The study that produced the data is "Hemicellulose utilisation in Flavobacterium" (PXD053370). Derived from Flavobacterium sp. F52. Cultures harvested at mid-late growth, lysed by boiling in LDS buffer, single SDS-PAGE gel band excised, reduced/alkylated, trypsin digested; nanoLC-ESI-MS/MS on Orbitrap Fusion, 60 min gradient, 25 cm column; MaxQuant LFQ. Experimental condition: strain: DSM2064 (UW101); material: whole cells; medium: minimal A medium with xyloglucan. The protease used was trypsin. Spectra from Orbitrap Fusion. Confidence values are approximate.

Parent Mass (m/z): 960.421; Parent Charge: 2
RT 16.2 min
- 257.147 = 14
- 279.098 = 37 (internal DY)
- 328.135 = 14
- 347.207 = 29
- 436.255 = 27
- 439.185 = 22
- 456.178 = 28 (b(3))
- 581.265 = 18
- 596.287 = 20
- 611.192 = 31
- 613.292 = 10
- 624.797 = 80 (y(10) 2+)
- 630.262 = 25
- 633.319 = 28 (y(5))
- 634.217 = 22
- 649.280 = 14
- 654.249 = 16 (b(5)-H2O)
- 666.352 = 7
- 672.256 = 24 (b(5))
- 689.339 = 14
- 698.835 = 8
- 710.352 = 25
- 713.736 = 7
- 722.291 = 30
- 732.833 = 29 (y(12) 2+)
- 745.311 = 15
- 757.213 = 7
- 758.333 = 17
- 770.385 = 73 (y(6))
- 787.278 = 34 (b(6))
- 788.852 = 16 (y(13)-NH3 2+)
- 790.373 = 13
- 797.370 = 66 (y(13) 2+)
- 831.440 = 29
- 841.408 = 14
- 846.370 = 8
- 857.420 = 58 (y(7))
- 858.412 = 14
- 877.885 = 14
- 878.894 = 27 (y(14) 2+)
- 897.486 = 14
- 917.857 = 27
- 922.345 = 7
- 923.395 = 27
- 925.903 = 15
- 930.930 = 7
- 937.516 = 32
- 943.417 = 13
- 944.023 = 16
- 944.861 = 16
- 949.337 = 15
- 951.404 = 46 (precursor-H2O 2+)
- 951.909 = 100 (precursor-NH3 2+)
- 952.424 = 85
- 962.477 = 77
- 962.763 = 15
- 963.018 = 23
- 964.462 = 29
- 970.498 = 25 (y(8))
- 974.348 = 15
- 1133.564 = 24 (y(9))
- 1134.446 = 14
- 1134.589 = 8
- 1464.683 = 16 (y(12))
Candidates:
- YYESEDYISHTDNKR | 0.99
Formula: C83H118N22O31 | Calculated monoisotopic mass: 1918.8333 Da | Share of listed intensity explained: 44% | Neutral mass: 1918.827 Da | Order taken from the database: S4-E5, T11-R15